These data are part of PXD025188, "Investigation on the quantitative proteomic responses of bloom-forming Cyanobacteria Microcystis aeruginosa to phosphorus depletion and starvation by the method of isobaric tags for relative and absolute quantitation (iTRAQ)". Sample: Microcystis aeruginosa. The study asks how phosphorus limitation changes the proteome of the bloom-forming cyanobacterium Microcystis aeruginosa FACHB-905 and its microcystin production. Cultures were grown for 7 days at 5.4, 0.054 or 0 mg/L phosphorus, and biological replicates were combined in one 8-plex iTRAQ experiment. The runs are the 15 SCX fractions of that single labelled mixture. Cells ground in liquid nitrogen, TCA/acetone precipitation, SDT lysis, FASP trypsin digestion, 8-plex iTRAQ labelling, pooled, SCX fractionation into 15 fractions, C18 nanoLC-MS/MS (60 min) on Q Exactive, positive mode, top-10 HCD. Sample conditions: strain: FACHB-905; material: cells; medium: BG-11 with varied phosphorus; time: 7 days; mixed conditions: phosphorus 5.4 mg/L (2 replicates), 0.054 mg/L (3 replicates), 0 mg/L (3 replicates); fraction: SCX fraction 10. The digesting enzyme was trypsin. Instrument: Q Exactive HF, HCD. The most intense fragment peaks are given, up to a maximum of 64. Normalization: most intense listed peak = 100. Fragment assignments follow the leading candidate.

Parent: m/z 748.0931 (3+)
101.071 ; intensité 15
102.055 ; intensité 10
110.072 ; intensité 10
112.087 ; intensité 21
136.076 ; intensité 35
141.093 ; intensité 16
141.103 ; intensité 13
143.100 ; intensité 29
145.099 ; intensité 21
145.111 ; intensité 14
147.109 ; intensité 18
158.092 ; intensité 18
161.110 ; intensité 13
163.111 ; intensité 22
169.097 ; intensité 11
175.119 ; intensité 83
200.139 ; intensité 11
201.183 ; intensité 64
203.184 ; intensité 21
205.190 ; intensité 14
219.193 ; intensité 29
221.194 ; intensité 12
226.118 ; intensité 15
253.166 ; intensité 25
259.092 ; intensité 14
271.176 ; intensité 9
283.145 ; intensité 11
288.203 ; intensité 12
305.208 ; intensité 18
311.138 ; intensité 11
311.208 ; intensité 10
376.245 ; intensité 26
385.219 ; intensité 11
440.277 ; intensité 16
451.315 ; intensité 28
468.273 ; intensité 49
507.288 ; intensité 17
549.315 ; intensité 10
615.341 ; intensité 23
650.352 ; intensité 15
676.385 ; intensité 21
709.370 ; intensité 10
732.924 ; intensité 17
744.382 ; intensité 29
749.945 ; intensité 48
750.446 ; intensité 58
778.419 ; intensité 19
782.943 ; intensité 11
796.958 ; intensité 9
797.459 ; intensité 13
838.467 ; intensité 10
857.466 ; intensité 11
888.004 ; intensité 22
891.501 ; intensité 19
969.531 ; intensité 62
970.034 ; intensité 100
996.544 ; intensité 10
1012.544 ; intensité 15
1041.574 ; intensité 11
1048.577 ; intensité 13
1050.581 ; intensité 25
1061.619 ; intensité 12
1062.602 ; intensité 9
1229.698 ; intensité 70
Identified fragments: 175.119 [y1], 288.203 [y2], 549.315 [y4], 650.352 [y5], 778.419 [y6], 891.501 [y7], 1061.619 [y9], 1229.698 [y11], 749.945 [y13++], 888.004 [y15++], 468.273 [b1], 615.341 [b2], 744.382 [b3], 857.466 [b4], 507.288 [b5++], 676.385 [b9++], 732.924 [b10++], 796.958 [b11++], 158.092 [y1-NH3], 271.176 [y2-NH3], 385.219 [y3-NH3], 996.544 [b5-NH3], 838.467 [b12-H2O++], 969.531 [b14-NH3++], 440.277 [a1], 141.103 [internal-PA-CO], 169.097 [internal-PA], 226.118 [internal-PAG], 101.071 [immonium Q], 102.055 [immonium E], 112.087 [immonium R-NH3], 136.076 [immonium Y], 750.446 [y13++ isotope], 797.459 [b11++ isotope], 970.034 [b14-NH3++ isotope]
Candidates, best first:
- [iTRAQ8plex]-YFELRPAGIIQTFNLR (99%)
Mods: an iTRAQ 8-plex tag on the N-terminus; Formula: C98[13C]7H164N27[15N]O26; Calculated mass: 2241.2577 Da; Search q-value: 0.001; Source protein: S-adenosylmethionine synthase (metK, B0JUH1); Position in protein: 354-369; Order not fixed by the main ion series: P6-A7, G8-I9, F13-N14